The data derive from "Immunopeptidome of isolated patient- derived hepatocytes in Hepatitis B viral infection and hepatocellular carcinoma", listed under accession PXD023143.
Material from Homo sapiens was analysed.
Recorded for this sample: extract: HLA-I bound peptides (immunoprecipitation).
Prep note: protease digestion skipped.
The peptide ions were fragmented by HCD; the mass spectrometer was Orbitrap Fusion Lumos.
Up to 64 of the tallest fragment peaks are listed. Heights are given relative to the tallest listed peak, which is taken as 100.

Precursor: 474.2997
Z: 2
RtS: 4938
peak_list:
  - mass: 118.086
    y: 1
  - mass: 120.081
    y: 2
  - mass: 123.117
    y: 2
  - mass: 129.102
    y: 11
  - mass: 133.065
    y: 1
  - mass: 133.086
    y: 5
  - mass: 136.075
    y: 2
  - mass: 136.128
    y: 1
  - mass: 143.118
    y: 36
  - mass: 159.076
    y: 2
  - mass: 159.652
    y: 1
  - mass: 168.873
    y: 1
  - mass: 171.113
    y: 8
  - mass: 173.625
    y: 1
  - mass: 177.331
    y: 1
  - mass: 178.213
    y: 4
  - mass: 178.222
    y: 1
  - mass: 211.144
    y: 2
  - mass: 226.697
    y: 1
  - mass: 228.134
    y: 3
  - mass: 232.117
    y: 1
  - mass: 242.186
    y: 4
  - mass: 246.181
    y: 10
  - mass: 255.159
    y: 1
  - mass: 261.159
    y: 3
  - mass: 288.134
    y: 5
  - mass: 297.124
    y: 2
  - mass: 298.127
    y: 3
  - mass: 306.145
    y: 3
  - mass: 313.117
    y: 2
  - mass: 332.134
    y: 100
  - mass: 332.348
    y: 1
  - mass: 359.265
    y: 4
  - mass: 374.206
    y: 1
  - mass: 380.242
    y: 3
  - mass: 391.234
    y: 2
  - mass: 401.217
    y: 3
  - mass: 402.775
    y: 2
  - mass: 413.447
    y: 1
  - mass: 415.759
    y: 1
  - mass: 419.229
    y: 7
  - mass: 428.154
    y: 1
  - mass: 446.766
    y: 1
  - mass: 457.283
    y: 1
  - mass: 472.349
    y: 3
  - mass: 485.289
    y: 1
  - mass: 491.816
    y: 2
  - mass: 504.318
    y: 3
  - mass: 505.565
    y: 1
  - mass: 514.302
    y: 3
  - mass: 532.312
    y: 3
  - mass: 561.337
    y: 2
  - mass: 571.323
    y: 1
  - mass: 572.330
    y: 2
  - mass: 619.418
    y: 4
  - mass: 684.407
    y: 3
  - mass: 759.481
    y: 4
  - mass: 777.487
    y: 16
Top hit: GLGTFLLKV
Posterior probability: 0.99
Modified residues: none
Formula: C46H78N10O11
Calculated mass: 946.5852 Da
Share of listed intensity explained: 38%
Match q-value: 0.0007
Protein: Tubulin epsilon chain (TUBE1, Q9UJT0)
Position in protein: 154-162
Taxon: Homo sapiens
Precursor neutral mass: 946.585 Da
Marked peaks: 118.09 (y1), 120.08 (imm. F), 143.12 (a2), 171.11 (b2), 228.13 (b3), 246.18 (y2), 288.13 (internal GTF-H2O), 306.15 (internal GTF), 359.27 (y3), 380.24 (y7-H2O^2), 415.76 (b8^2), 419.23 (internal LGTF), 472.35 (y4), 571.32 (b6-H2O), 619.42 (y5), 684.41 (b7-H2O), 759.48 (y7-H2O), 777.49 (y7)